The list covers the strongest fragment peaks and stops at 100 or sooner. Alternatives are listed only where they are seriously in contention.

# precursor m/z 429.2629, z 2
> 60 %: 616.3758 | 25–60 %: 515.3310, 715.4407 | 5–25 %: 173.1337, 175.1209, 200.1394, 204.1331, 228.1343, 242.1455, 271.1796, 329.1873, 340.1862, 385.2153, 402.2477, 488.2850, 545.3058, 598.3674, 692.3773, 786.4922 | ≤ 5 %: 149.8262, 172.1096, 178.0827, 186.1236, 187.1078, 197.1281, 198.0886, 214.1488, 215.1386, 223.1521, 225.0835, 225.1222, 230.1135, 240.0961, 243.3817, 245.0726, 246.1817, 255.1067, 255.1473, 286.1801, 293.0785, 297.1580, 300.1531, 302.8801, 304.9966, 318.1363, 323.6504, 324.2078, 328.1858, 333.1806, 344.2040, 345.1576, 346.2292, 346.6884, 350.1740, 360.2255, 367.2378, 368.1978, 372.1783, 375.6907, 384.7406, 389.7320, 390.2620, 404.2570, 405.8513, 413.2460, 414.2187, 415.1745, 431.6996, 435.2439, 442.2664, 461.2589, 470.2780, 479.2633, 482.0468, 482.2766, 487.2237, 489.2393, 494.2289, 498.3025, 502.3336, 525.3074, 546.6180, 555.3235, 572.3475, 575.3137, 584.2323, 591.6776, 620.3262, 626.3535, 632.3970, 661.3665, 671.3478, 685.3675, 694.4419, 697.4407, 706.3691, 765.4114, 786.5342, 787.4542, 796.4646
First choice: AAVTLNIR [99%]
Calculated mass: 856.5131 Da; Mass error: -2.1 ppm; Matched intensity: 57%; Backbone bonds with an ion: 6 of 7; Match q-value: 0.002; Observed mass: 856.511 Da; Peptide ends: one end was not made by the enzyme; Residues the ladder does not order: N6-I7
Peak identities: 175.1209 y1, 402.2477 y3, 515.3310 y4, 616.3758 y5, 715.4407 y6, 786.4922 y7, 242.1455 b3, 271.1796 y2-NH3, 385.2153 y3-NH3, 498.3025 y4-NH3, 598.3674 y5-H2O, 697.4407 y6-H2O, 384.7406 y7-H2O^2, 197.1281 int. TL-H2O, 200.1394 int. LN-CO, 215.1386 int. TL, 228.1343 int. LN, 442.2664 int. TLNI

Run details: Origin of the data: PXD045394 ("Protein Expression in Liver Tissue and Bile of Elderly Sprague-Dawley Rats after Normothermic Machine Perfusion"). Source organism: Rattus norvegicus. Sample details: strain: Sprague-Dawley; material: liver tissue. Protein cleavage by trypsin. Acquisition instrument: impact II.